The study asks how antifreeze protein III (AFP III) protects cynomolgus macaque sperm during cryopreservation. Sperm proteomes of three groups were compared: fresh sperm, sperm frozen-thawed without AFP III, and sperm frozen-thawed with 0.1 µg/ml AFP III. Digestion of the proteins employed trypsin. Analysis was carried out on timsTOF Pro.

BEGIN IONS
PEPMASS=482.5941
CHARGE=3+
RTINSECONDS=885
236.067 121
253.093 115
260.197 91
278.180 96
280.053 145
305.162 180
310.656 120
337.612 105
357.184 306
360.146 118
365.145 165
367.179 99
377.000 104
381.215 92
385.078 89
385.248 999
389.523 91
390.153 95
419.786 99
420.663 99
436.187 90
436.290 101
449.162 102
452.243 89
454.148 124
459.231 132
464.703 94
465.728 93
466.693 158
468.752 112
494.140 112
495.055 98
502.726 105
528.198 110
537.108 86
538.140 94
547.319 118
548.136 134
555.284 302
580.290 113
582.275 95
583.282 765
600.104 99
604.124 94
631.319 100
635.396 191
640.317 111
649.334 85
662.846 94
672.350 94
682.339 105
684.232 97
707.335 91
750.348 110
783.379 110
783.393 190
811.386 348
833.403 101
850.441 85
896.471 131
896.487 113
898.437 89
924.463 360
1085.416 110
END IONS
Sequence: AREPEVELHPLR, very high, 99%
Precursor mass error: -12.6 ppm | Share of listed intensity explained: 39% | Backbone bonds with an ion: 6 of 11 | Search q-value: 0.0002 | Neutral mass: 1444.760 Da
Assigned peaks: 385.248 y3+, 635.396 y5+, 357.184 b3+, 583.282 b5+, 682.339 b6+, 811.386 b7+, 924.463 b8+, 555.284 a5+, 783.393 a7+, 896.471 a8+